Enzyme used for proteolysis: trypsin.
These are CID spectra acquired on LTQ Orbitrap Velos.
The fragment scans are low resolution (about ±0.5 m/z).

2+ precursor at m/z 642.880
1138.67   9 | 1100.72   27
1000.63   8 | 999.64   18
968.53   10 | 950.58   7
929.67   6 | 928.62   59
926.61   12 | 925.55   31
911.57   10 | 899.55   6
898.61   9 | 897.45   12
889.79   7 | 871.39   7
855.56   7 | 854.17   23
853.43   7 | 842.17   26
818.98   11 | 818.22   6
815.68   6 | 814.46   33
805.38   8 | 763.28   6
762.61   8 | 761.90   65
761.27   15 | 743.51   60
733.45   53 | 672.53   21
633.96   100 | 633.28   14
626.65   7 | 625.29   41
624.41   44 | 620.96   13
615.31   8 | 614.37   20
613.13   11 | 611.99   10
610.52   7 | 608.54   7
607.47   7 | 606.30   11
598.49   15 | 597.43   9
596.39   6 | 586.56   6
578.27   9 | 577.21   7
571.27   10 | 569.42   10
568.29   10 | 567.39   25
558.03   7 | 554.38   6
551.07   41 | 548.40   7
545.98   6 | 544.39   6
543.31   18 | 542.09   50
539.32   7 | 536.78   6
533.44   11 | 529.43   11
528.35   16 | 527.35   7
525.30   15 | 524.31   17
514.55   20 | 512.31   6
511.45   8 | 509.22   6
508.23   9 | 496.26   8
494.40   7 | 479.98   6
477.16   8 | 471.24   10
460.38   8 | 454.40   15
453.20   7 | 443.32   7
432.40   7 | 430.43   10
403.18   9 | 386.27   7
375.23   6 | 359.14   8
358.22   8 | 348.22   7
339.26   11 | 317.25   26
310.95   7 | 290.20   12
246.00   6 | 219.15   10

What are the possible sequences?
LATANAAELLGLK
How sure: very high, 99%

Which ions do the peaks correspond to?
y3 317.25 | b4-H2O 339.26 | y4 430.43 | a5 443.32 | b5-H2O 453.20 | b5-NH3 454.40 | b5 471.24 | b6-H2O 524.31 | b6 or y11-H2O(2+) 542.09 | y11(2+) 551.07 | y12(2+) 586.56 | b7-NH3 596.39 | parent-H2O(2+) 633.96 | y6 672.53 | y7 743.51 | y8 814.46 | b9 855.56 | y9-NH3 911.57 | y9 928.62 | y9+i 929.67 | b10-H2O 950.58 | b10 968.53 | y10 999.64 | y10+i 1000.63 | y11 1100.72 | b12 1138.67

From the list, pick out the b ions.
b5, b9, b10 and b12.

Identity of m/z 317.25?
The signal at m/z 317.25 is annotated y3: the last 3 residues (GLK), charge 1+.